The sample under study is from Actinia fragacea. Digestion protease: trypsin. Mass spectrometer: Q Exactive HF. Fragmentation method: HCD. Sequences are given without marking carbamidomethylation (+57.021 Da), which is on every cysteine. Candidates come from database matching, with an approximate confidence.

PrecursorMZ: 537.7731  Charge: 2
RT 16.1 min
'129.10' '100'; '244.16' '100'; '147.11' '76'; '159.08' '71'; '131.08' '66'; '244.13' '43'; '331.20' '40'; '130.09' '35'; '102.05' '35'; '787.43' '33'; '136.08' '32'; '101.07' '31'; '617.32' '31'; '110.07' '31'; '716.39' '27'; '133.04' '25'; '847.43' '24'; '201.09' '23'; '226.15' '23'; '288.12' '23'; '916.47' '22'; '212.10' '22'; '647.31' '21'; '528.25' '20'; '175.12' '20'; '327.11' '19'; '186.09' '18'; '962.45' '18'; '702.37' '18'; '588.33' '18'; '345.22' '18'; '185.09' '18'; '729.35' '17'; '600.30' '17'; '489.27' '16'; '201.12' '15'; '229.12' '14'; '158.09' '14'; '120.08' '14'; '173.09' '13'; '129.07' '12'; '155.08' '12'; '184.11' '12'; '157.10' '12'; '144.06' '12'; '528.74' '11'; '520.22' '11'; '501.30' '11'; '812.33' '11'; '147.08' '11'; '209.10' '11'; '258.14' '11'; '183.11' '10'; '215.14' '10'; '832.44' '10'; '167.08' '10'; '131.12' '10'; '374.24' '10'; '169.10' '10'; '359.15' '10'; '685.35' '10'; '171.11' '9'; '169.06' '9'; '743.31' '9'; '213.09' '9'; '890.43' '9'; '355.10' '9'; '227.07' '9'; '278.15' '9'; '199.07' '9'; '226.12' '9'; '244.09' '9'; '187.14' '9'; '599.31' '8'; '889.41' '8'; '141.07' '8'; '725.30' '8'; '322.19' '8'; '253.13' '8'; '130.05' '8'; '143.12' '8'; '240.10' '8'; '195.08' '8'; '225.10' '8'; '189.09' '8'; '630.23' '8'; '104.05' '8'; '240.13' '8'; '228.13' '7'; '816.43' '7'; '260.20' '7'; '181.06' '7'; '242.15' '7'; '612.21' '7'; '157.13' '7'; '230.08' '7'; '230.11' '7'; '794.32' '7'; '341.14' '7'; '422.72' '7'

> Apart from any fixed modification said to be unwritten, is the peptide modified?
No reportable modification.

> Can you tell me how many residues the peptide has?
10 amino acid residues.

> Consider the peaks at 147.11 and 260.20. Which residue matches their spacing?
The gap amounts to 113.09; the matching residue is leucine or isoleucine (L/I) at residue mass 113.08.

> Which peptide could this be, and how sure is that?
SAEAVQDNLK (secure)

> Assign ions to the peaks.
101.07 [imm Q], 102.05 [imm E], 129.10 [y_1-18], 130.09 [y_1-17], 131.08 [a_2], 141.07 [b_2-18], 147.11 [y_1], 159.08 [b_2], 260.20 [y_2], 288.12 [b_3], 341.14 [b_4-18], 359.15 [b_4], 374.24 [y_3], 489.27 [y_4], 599.31 [y_5-18], 600.30 [y_5-17], 617.32 [y_5], 716.39 [y_6], 787.43 [y_7], 916.47 [y_8]

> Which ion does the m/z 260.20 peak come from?
The ion at m/z 260.20 is y_2, corresponding to the last 2 residues (LK), charge 1+.

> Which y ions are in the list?
y1, y2, y3, y4, y5, y6, y7 and y8.

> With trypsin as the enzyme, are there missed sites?
It has none.